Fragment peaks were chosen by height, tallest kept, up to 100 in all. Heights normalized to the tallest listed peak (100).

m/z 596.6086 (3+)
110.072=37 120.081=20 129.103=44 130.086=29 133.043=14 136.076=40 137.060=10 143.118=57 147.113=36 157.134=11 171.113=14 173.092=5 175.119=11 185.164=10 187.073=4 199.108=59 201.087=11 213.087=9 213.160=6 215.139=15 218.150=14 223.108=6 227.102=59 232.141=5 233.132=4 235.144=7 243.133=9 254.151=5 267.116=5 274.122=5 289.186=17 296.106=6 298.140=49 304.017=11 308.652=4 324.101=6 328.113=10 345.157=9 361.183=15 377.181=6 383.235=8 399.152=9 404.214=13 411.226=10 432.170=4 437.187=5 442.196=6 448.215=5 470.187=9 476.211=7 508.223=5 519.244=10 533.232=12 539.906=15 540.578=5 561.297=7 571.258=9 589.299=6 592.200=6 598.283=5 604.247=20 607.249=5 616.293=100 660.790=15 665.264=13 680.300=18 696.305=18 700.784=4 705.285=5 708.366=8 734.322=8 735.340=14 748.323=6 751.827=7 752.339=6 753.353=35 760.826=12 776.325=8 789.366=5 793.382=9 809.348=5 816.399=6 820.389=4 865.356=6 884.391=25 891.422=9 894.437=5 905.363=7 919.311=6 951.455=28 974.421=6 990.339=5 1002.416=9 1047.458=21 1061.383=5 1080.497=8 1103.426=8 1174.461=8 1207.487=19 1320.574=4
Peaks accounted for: 147.113 -> y1+ +K; 218.150 -> y2+ +A; 289.186 -> y3+ +A; 404.214 -> y4+ +D; 519.244 -> y5+ +D; 616.293 -> y6+ +P; 308.652 -> y6++; 753.353 -> y7+ +H; 377.181 -> y7++; 884.391 -> y8+ +M; 1047.458 -> y9+ +Y; 1207.487 -> y10+ +C(+57.02); 604.247 -> y10++; 1320.574 -> y11+ +L; 660.790 -> y11++; 696.305 -> y12++ +A; 760.826 -> y13++ +E; 809.348 -> y14++ +P; 539.906 -> y14+++; 171.113 -> b2+ +AV; 129.103 -> y1-H2O+; 130.086 -> y1-NH3+; 598.283 -> y6-H2O+; 735.340 -> y7-H2O+; 751.827 -> y13-H2O++; 143.118 -> a2+; 173.092 -> int EA-CO; 187.073 -> int DA; 199.108 -> int PE-CO; 201.087 -> int EA; 213.087 -> int PD; 227.102 -> int PE; 274.122 -> int LC(+57.02); 296.106 -> int C(+57.02)Y-CO; 298.140 -> int PEA; 324.101 -> int C(+57.02)Y; 328.113 -> int PDD; 345.157 -> int ALC(+57.02); 399.152 -> int PDDA; 411.226 -> int PEAL; 432.170 -> int YMH; 437.187 -> int LC(+57.02)Y; 470.187 -> int PDDAA; 508.223 -> int ALC(+57.02)Y; 571.258 -> int PEALC(+57.02); 592.200 -> int C(+57.02)YMH; 734.322 -> int PEALC(+57.02)Y; 110.072 -> imm. H; 133.043 -> imm. C(cam); 136.076 -> imm. Y
Interpretation: AVPEALC(+57.02)YMHPDDAAK
Probability: 0.99
Mods: carbamidomethylation on C7
Precursor error: +1.2 ppm
Bonds covered: 14 of 15
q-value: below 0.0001
Protein: Nitrate reductase (napA, A0AAI8QH72)
Neutral mass: 1786.804 Da

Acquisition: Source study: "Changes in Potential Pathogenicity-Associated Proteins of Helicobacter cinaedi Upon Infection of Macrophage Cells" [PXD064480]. The sample originates from Helicobacter cinaedi CCUG 18818 = ATCC BAA-847. Sample conditions: strain: ATCC BAA-847. Proteins were cut into peptides with trypsin. The measurements were made on Q Exactive HF.